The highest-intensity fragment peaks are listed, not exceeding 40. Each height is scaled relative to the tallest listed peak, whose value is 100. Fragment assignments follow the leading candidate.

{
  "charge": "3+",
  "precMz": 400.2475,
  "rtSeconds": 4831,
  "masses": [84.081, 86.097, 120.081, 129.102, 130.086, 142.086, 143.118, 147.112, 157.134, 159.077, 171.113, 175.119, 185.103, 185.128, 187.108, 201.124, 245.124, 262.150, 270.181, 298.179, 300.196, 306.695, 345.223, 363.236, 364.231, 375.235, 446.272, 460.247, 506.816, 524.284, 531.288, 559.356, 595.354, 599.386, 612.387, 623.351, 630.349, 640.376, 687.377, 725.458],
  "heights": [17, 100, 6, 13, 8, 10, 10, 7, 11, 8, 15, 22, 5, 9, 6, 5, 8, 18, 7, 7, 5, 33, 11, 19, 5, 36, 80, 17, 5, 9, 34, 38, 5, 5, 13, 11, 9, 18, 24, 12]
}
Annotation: 175.119 y1 +R, 262.150 y2 +S, 375.235 y3 +L, 446.272 y4 +A, 559.356 y5 +L, 506.816 y9^2, 640.376 b5, 245.124 y2-NH3, 524.284 b4-NH3, 623.351 b5-NH3, 612.387 a5, 157.134 internal LA-CO, 185.128 internal LA, 201.124 internal TV, 298.179 internal PTV, 86.097 immonium L/I
Potential peptides:
#1 K[+58.0055]RPTVLALSR	likely

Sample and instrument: The proteins had been digested by trypsin. Data were collected with HCD fragmentation on Q Exactive.